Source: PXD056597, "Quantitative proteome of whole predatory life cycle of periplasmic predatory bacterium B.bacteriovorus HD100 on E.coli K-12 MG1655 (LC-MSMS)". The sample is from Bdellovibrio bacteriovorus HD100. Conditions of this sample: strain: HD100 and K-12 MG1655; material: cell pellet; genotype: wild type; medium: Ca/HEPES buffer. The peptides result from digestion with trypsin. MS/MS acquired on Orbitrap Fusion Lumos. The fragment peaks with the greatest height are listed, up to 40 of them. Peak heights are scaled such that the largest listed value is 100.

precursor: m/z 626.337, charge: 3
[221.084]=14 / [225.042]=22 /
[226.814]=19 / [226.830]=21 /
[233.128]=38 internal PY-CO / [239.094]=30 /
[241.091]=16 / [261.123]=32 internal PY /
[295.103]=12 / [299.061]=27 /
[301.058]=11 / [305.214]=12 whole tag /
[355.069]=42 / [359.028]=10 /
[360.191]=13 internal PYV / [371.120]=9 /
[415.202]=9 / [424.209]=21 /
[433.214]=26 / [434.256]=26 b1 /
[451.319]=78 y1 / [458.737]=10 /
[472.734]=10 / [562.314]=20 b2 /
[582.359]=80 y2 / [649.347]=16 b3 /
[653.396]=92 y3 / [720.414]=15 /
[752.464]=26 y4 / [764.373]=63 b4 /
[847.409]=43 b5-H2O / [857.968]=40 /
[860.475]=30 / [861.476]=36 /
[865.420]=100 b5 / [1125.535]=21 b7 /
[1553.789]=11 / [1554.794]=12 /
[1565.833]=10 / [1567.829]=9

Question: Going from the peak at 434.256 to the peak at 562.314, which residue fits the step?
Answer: The difference is 128.058, which corresponds to glutamine (Q), residue mass 128.059.

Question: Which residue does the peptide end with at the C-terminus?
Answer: Lysine (K)

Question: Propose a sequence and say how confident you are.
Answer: (tmtpro)-EQSDTPYVAMK(tmtpro)
How sure: 0.99
Other candidates: nothing close